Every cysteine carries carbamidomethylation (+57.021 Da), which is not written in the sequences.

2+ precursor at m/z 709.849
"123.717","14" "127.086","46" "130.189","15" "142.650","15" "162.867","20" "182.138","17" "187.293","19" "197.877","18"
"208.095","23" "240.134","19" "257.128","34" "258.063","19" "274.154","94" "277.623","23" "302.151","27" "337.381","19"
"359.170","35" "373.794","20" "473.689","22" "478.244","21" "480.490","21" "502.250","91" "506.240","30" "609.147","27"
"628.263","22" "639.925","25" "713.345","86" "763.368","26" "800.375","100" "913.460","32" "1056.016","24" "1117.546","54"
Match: [+26.0157]-QFGFLSPNPEEK 0.90
Mods: an acetaldehyde adduct on the N-terminus | Intensity explained: 58% | Backbone bonds with an ion: 6 of 11 | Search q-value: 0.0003 | Source protein: Arginine--tRNA ligase (argS, A5FND6) | Protein's organism: Flavobacterium johnsoniae | Residues the ladder does not order: Q1-F2, P7-N8, P9-K12
Labelled peaks:
y4: 502.250
y6: 713.345
y7: 800.375
y8: 913.460
y10: 1117.546
b2: 302.151
b3: 359.170
b4: 506.240
a1: 127.086
a2: 274.154
a4: 478.244

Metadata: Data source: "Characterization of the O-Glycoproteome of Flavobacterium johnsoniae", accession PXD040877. The origin of the sample is Flavobacterium johnsoniae UW101. Conditions of this sample: strain: UW101; extract: SDS-PAGE gel bands, trypsin digest. The proteins underwent trypsin digestion. Measurements were performed with Orbitrap Fusion Lumos as the instrument.